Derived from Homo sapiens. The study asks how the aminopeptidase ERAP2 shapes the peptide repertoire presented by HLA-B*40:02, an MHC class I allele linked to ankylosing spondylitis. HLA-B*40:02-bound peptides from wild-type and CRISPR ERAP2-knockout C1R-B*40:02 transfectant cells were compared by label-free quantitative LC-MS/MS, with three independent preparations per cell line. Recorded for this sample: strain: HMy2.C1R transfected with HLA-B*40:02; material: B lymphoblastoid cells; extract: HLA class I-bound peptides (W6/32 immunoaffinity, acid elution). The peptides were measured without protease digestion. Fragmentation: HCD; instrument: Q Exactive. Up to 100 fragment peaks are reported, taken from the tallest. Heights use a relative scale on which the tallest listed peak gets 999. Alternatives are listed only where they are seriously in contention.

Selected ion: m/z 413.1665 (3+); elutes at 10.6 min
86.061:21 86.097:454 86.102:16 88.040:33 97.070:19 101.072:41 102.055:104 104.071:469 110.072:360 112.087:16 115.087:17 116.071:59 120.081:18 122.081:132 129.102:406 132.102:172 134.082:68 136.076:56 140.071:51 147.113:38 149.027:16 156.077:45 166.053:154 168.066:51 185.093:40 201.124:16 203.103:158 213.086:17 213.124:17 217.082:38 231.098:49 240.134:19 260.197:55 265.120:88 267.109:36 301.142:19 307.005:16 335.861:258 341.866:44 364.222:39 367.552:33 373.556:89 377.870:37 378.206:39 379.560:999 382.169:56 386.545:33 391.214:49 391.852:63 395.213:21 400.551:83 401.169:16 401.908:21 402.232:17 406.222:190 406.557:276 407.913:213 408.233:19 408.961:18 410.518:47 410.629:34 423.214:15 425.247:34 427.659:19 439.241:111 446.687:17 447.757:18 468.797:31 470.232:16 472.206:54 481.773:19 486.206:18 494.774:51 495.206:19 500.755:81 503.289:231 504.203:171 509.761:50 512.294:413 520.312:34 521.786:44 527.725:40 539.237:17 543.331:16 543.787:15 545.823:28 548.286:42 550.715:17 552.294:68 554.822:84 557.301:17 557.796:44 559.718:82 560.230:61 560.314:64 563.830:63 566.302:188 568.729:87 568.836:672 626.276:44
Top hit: TEDEHSHHVM[Oxidation] (high, 90%)
Modified residues: oxidation on M10 | Formula: C49H72N16O20S | Calculated mass: 1236.4830 Da | Error: -4.3 ppm | Intensity explained: 17% | Cleavages seen: 8 of 9 | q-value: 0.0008 | Source protein: Tetratricopeptide repeat protein 5 (TTC5, Q8N0Z6) | Residues: 153-162 | Protein's organism: Homo sapiens | Neutral mass: 1236.478 Da | Stretches of unproven order: none
Fragment matches: 166.05 (y(1)); 265.12 (y(2)); 539.24 (y(4)); 626.28 (y(5)); 382.17 (y(6)++); 446.69 (y(7)++); 504.20 (y(8)++); 568.73 (y(9)++); 231.10 (b(2)); 201.12 (y(2)-CH4SO); 472.21 (y(8)-CH4SO++); 495.21 (y(8)-H2O++); 559.72 (y(9)-H2O++); 213.09 (b(2)-H2O); 527.73 (b(9)-H2O++); 203.10 (a(2)); 88.04 (D immonium); 102.06 (E immonium); 110.07 (H immonium)